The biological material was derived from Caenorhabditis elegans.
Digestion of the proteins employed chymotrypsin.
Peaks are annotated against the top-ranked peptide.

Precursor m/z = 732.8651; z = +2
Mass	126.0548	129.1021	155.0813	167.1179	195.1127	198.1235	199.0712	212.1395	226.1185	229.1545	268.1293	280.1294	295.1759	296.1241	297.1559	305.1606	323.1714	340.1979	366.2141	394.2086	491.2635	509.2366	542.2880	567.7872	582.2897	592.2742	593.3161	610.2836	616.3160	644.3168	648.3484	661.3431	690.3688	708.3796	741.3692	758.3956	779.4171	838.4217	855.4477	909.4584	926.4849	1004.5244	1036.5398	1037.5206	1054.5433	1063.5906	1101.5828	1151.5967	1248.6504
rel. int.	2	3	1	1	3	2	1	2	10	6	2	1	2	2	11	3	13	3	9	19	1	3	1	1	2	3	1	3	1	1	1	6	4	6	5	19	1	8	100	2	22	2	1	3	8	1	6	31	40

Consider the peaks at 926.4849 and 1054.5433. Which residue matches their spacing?
The two peaks differ by 128.0584; this matches glutamine (Q), residue mass 128.0586.

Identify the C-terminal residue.
That is phenylalanine (F).

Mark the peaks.
661.3431 = y5 | 758.3956 = y6 | 855.4477 = y7 | 926.4849 = y8 | 1054.5433 = y9 | 1151.5967 = y10 | 1248.6504 = y11 | 610.2836 = b6 | 305.1606 = y2-NH3 | 644.3168 = y5-NH3 | 741.3692 = y6-NH3 | 838.4217 = y7-NH3 | 909.4584 = y8-NH3 | 1037.5206 = y9-NH3 | 567.7872 = y10-NH3(2+) | 616.3160 = y11-NH3(2+) | 199.0712 = b2-H2O | 296.1241 = b3-H2O | 592.2742 = b6-H2O | 582.2897 = a6 | 167.1179 = internal PP-CO | 195.1127 = internal PP | 198.1235 = internal PQ-CO | 226.1185 = internal PQ | 297.1559 = internal PQA | 323.1714 = internal PPQ | 394.2086 = internal PPQA | 491.2635 = internal PPQAP | 593.3161 = internal PPNQR | 690.3688 = internal PPPNQR

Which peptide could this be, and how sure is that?
DTPPQAPPPNQRF
Confidence: 0.99

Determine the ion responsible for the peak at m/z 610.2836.
Assignment for m/z 610.2836: b6, i.e. the first 6 residues (DTPPQA), charge 1+.